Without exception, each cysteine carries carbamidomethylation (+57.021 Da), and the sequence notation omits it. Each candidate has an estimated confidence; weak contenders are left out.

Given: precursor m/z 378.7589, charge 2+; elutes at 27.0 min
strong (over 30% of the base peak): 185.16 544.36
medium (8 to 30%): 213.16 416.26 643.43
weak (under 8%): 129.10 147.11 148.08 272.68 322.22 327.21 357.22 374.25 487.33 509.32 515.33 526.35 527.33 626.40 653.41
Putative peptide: LVGIRAK
Conf.: high
Matched intensity: 92%; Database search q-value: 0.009; Source protein: 60S ribosomal protein L13 (LOC113497028, A0A7E5VV98); Protein positions: 189-195; Taxon: Trichoplusia ni; Measured neutral mass: 755.503 Da; Residues the ladder does not order: R5-A6
Annotated peaks: 129.10 = y1-H2O, 147.11 = y1, 185.16 = a2, 213.16 = b2, 272.68 = y5^2, 322.22 = y6^2, 327.21 = internal GIR, 357.22 = y3-NH3, 374.25 = y3, 487.33 = y4, 527.33 = y5-NH3, 544.36 = y5, 626.40 = y6-NH3, 643.43 = y6

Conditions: Sample species: Trichoplusia ni. Sample details: strain: High Five cells; material: purified recombinant human UBR4/KCMF1/CALM1 complex with copurified insect proteins; extract: HisTrap affinity and size-exclusion purification. Digestion of the proteins employed trypsin. Precursors were fragmented using HCD; instrument: Orbitrap Exploris 480.